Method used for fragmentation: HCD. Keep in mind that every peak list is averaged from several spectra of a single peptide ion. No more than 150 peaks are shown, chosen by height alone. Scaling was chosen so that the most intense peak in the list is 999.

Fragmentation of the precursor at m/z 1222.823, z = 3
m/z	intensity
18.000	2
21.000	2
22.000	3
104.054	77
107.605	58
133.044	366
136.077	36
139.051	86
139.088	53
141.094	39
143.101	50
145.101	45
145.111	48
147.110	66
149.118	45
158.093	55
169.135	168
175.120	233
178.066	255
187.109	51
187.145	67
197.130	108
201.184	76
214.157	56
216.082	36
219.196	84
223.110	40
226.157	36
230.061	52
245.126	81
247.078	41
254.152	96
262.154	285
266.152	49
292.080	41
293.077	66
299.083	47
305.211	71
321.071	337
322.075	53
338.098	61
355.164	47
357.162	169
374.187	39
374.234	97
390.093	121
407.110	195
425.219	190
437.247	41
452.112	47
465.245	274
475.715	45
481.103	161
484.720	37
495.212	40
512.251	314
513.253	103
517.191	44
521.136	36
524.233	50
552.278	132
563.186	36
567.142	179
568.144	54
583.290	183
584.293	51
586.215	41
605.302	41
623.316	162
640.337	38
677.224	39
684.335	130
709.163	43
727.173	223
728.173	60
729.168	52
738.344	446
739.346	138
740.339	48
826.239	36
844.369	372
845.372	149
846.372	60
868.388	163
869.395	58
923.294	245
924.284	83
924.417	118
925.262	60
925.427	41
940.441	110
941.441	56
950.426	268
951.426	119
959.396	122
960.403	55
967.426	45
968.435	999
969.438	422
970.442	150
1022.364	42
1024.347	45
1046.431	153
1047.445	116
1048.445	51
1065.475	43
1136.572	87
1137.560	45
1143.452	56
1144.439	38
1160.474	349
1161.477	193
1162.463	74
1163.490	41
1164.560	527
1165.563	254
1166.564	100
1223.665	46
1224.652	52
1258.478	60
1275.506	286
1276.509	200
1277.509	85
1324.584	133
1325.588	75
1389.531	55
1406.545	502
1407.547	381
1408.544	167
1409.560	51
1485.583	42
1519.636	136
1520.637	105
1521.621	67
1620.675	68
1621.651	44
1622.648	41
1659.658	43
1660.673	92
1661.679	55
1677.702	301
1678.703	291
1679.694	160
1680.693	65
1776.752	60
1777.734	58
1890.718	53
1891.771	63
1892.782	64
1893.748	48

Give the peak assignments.
y1 +R = 175.120, y2 +S = 262.154, y3 +Y = 425.219, y4 +S = 512.251, y5 +A = 583.290, y6 +T = 684.335, y7 +C[+57.0215] = 844.369, y8 +D = 959.396, y9 +S = 1046.431, y10 +N = 1160.474, y11 +D = 1275.506, y12 +M = 1406.545, y13 +I = 1519.636, y14 +T = 1620.675, y15 +G = 1677.702, y16 +V = 1776.752, y17 +D = 1891.771, b1 +[+304.2054]-C[+57.0215] = 465.245, b2 +S = 552.278, b3 +A = 623.316, b4 +D = 738.344, b6 +ET = 968.435, b8 +PV = 1164.560, b9 +C[+57.0215] = 1324.584, b13 = 1890.718, y1-NH3 = 158.093, y2-NH3 = 245.126, y10-NH3 = 1143.452, y11-NH3 = 1258.478, y12-NH3 = 1389.531, y15-NH3 = 1660.673, b3-H2O = 605.302, b6-H2O = 950.426, a1 = 437.247, a6 = 940.441, a8 = 1136.572, internal-PV-CO = 169.135, internal-PV = 197.130, internal-MD = 247.078, internal-C[+57.0215]M = 292.080, internal-C[+57.0215]C[+57.0215]-CO = 293.077, internal-C[+57.0215]C[+57.0215] = 321.071, internal-PVC[+57.0215] = 357.162, internal-C[+57.0215]MD = 407.110, internal-C[+57.0215]C[+57.0215]M = 452.112, internal-C[+57.0215]C[+57.0215]C[+57.0215] = 481.103, internal-PVC[+57.0215]C[+57.0215] = 517.191, internal-C[+57.0215]C[+57.0215]MD = 567.142, internal-PVC[+57.0215]C[+57.0215]C[+57.0215] = 677.224, imm. M = 104.054, imm. C(cam) = 133.044, imm. Y = 136.077, intact tag = 305.211, internal-C[+57.0215]C[+57.0215] M+1 = 322.075, y4 M+1 = 513.253, internal-C[+57.0215]C[+57.0215]MD M+1 = 568.144, y5 M+1 = 584.293, b4 M+1 = 739.346, b4 M+2 = 740.339, y7 M+1 = 845.372, y7 M+2 = 846.372, a6 M+1 = 941.441, b6-H2O M+1 = 951.426, y8 M+1 = 960.403, b6 M+1 = 969.438, b6 M+2 = 970.442, y9 M+1 = 1047.445, y9 M+2 = 1048.445, a8 M+1 = 1137.560, y10-NH3 M+1 = 1144.439, y10 M+1 = 1161.477, y10 M+2 = 1162.463, b8 M+1 = 1165.563, b8 M+2 = 1166.564, y11 M+1 = 1276.509, y11 M+2 = 1277.509, b9 M+1 = 1325.588, y12 M+1 = 1407.547, y12 M+2 = 1408.544, y12 M+3 = 1409.560, y13 M+1 = 1520.637, y13 M+2 = 1521.621, y15-NH3 M+1 = 1661.679, y15 M+1 = 1678.703, y15 M+2 = 1679.694, y15 M+3 = 1680.693, y16 M+1 = 1777.734, y17 M+1 = 1892.782

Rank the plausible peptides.
#1 [+304.2054]-C[+57.0215]SADETPVC[+57.0215]C[+57.0215]C[+57.0215]MDVGTIMDNSDC[+57.0215]TASYSR (almost certain)

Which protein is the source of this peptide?
UPF0381 protein YfcZ (yfcZ, P0AD33), residues 4 to 32.

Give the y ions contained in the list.
y1, y2, y3, y4, y5, y6, y7, y8, y9, y10, y11, y12, y13, y14, y15, y16 and y17.

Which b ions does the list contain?
b1, b2, b3, b4, b6, b8, b9 and b13.